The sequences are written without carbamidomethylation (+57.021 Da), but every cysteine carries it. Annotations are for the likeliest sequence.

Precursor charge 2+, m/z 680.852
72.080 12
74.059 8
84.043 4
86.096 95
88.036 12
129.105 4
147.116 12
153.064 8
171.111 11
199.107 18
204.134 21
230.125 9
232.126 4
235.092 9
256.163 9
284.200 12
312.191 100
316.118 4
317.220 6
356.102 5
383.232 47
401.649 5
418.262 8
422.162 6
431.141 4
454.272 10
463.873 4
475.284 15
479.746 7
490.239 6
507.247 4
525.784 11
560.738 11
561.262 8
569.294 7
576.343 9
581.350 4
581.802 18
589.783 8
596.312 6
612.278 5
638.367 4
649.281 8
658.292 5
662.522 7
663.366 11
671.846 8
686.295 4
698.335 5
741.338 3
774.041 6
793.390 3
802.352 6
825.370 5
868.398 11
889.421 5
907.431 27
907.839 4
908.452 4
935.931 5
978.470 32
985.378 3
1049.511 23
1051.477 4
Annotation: 204.134 y2+, 317.220 y3+, 418.262 y4+, 475.284 y5+, 576.343 y6+, 663.366 y7+, 907.431 y9+, 978.470 y10+, 1049.511 y11+, 581.802 y12++, 199.107 b2+, 312.191 b3+, 383.232 b4+, 454.272 b5+, 569.294 b6+, 698.335 b7+, 889.421 y9-H2O+, 868.398 b9-H2O+, 171.111 a2+, 284.200 a3+, 671.846 p-H2O++, 256.163 int LAA, 74.059 immonium T, 84.043 immonium E-H2O, 86.096 immonium L/I
Likeliest peptide: (+27.99)-GILAADESTGTIGK (confidence 90%)
Chemical formula: C57H97N15O23
Calculated mass: 1359.6882 Da
Cleavages seen: 11 of 13
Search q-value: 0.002
Measured neutral mass: 1359.689 Da

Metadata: Organism(s): Morus alba. Proteins were proteolysed with trypsin. Fragment spectra were generated by CID and measured on 6550 iFunnel Q-TOF LC/MS.